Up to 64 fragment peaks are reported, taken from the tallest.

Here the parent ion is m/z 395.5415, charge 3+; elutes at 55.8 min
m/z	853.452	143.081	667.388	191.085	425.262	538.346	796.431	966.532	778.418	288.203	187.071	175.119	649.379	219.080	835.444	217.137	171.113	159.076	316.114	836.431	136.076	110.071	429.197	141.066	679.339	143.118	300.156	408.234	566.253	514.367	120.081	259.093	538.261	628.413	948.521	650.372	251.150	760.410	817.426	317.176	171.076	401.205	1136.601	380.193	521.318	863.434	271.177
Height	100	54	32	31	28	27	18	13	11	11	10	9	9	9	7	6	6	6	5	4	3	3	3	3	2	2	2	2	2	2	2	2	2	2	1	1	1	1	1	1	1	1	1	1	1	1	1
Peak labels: {"y1 +R": 175.119, "y2 +L": 288.203, "y3 +H": 425.262, "y4 +L": 538.346, "y5 +E": 667.388, "y6 +E": 796.431, "y7 +G": 853.452, "y8 +L": 966.532, "b2 +SM": 219.080, "y2-NH3": 271.177, "y3-NH3": 408.234, "y4-NH3": 521.318, "y5-H2O": 649.379, "y6-H2O": 778.418, "y7-H2O": 835.444, "y7-NH3": 836.431, "y8-H2O": 948.521, "a2": 191.085, "int. LG-CO": 143.118, "int. GE-CO": 159.076, "int. LG": 171.113, "int. GE": 187.071, "int. LH": 251.150, "int. EE": 259.093, "int. LGE": 300.156, "int. GEE": 316.114, "int. ELH": 380.193, "int. LGEE": 429.197, "imm(H)": 110.071}
Likeliest peptide: SMLGEELHLR
Confidence: very strong
Calculated mass: 1183.6019 Da
Precursor mass error: +0.6 ppm
Intensity explained: 80%
Bond coverage: 8 of 9
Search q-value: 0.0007
Observed mass: 1183.603 Da
Order taken from the database: S1-M2

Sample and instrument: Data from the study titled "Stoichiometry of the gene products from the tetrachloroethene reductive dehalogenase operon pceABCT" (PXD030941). The peptides come from proteins digested with trypsin. For these measurements the instrument was Orbitrap Exploris 480.